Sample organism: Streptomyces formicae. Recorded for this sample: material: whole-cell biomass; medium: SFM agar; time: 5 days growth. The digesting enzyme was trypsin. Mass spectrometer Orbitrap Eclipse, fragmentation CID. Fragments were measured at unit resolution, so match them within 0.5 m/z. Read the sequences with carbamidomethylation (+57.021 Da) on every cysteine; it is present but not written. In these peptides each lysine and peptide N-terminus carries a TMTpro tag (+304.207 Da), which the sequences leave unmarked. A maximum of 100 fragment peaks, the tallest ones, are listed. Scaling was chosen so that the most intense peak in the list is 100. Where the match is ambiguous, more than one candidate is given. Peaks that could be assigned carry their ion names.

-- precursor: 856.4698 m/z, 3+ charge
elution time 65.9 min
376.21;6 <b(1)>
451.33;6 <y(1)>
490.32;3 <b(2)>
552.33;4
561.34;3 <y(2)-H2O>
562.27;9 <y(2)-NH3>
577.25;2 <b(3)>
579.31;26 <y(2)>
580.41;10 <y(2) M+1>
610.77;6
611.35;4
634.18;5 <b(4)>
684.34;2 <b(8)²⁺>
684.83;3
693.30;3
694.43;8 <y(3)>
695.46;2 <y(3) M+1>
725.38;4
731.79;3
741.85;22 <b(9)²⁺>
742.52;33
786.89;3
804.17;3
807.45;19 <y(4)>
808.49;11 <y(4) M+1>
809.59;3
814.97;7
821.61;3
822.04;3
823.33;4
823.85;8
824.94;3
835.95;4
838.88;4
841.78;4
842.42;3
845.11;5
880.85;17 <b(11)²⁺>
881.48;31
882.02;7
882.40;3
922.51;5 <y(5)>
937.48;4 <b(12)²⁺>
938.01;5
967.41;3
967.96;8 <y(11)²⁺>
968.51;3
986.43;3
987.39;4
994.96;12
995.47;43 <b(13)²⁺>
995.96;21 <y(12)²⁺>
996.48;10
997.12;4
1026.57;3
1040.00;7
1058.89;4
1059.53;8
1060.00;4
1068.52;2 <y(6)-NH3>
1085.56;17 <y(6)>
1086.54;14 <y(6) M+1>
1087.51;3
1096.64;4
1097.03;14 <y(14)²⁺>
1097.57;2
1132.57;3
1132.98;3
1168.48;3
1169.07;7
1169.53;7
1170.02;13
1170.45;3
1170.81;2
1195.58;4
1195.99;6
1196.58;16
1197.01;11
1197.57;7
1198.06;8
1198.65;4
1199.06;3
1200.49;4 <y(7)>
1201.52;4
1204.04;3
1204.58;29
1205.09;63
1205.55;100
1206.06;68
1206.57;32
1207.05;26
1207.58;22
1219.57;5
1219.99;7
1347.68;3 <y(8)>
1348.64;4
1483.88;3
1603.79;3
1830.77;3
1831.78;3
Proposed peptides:
  ANSGPGKFDYDLDQK - 0.99
Monoisotopic mass: 2566.3849 Da; Intensity explained: 29%; Bonds covered: 12 of 14; Protein match: VCBS repeat-containing protein (KY5_8032c, A0A291QMH7); Location: 208-222; Species: Streptomyces formicae; Neutral mass: 2566.388 Da; Order taken from the database: P5-K7